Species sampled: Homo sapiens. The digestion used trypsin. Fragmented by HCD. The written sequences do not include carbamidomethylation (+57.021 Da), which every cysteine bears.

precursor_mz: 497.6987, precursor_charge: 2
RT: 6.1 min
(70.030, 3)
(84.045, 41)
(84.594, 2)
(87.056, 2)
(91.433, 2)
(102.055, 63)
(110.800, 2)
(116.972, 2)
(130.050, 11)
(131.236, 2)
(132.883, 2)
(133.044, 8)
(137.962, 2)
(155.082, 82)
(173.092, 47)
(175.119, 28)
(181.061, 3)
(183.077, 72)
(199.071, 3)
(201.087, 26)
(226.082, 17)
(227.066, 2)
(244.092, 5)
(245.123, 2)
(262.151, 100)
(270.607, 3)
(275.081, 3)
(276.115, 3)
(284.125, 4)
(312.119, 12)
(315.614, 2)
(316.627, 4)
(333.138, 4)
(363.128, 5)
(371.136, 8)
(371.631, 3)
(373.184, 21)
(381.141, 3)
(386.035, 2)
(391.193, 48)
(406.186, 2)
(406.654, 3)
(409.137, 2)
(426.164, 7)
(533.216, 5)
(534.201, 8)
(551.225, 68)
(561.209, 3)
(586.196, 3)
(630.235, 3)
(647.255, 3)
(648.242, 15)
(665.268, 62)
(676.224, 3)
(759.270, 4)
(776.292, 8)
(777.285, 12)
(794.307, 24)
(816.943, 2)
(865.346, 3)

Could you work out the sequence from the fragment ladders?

Since the precursor at m/z 497.6987 has charge 2+, its neutral mass is 993.383 Da.

y series | from C-terminus | start H2O + H+ (19.018):
y1 175.119: +156.101 = R
y2 262.151: +87.032 = S
y3 391.193: +129.042 = E
y4 551.225: +160.032 = C(+57.02)
y5 665.268: +114.043 = N
y6 794.307: +129.039 = E
y7 865.346: +71.039 = A
The last y ion falls 129.04 short of MH+, which corresponds to E

Assigned peptide EAENCESR, theoretical mass 993.382 Da.

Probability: 99%
Explained peaks:
84.045	E-H2O immonium
87.056	N immonium
102.055	a1
133.044	C(cam) immonium
173.092	a2
175.119	y1
183.077	b2-H2O
201.087	b2
226.082	int(EN-H2O)
244.092	int(EN)
245.123	y2-NH3
262.151	y2
275.081	int(NC)
276.115	y4 2+
312.119	b3-H2O
333.138	y5 2+
373.184	y3-H2O
391.193	y3
426.164	b4-H2O
533.216	y4-H2O
534.201	y4-NH3
551.225	y4
586.196	b5-H2O
647.255	y5-H2O
648.242	y5-NH3
665.268	y5
777.285	y6-NH3
794.307	y6
865.346	y7